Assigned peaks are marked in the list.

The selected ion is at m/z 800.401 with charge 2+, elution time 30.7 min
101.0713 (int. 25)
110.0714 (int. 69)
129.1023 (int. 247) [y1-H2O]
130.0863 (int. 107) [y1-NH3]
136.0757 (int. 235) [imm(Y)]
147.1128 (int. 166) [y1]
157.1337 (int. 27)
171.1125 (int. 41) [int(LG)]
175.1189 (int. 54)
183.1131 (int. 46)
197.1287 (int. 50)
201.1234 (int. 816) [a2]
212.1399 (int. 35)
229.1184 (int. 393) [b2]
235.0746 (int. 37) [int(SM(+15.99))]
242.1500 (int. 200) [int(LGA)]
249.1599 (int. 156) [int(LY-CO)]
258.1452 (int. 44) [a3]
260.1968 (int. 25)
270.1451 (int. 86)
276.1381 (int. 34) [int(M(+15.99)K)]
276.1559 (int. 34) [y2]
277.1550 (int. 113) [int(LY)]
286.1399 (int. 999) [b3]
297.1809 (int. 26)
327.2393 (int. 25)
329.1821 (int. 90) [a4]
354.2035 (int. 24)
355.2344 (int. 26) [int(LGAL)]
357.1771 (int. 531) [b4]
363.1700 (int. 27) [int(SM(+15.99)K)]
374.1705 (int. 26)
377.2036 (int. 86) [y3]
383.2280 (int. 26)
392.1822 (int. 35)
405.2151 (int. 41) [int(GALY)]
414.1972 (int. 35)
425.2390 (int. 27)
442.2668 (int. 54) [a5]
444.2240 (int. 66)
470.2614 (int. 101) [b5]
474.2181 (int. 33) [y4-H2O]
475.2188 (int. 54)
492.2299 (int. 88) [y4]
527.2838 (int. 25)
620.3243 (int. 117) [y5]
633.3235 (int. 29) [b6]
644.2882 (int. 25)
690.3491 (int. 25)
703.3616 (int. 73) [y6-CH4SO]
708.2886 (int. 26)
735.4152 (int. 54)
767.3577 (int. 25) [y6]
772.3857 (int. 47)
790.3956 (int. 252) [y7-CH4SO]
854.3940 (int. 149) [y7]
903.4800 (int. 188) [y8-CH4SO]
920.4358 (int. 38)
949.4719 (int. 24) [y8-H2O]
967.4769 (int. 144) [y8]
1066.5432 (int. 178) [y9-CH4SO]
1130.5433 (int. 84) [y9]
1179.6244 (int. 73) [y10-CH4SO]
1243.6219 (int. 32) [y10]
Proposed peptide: DLGALYLSM(+15.99)KDTEK [0.99]
Modified residues: oxidation on M9; Elemental formula: C69H114N16O25S; Calculated monoisotopic mass: 1598.7862 Da; Backbone bonds with an ion: 12 of 13; From protein: Pleckstrin (PLEK, P08567); Location: 125-138; Species: Homo sapiens; Residues whose order the peaks leave open: D1-L2

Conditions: The sample was taken from Homo sapiens. The sample: clinical group: histologically normal; time: adult; material: natural killer cells; extract: basic reversed-phase peptide fractionation; method: basic reversed-phase fractionation, LTQ Orbitrap Velos; fraction: 13. Method used for fragmentation: HCD.